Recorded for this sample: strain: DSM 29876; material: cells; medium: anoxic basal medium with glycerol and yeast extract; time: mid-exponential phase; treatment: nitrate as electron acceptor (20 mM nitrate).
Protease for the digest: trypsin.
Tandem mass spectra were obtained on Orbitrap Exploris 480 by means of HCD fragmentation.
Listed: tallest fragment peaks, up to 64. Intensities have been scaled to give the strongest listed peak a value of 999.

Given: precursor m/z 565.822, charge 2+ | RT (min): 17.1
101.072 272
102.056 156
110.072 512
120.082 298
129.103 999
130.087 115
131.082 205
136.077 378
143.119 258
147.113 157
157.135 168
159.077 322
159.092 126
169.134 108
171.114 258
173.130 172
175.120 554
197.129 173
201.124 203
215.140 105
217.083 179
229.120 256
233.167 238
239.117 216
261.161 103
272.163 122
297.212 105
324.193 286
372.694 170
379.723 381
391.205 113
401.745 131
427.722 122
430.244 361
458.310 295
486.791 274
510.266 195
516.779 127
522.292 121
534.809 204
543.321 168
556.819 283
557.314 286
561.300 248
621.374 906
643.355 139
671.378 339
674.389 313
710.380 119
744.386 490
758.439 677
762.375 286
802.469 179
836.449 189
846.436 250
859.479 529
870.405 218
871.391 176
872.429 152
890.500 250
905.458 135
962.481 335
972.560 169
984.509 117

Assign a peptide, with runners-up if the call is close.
{"SALTHYAVLR": "99%"}

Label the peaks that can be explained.
y1: 175.120
y4: 458.310
y5: 621.374
y6: 758.439
y6++: 379.723
y7: 859.479
y7++: 430.244
y8: 972.560
y8++: 486.791
b2: 159.077
b3: 272.163
b5: 510.266
b7++: 372.694
a2: 131.082
prec-H2O++: 556.819
prec-NH3++: 557.314
int. AV-CO: 143.119
int. AV: 171.114
int. LT-H2O: 197.129
int. LT: 215.140
int. TH: 239.117
immonium H: 110.072
immonium Y: 136.077

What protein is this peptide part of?
RNA pseudouridylate synthase (DEACI_0152, A0A8S0WHQ4), residues 310 to 319.

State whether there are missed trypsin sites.
None.

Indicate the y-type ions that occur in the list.
y1, y4, y5, y6, y7 and y8.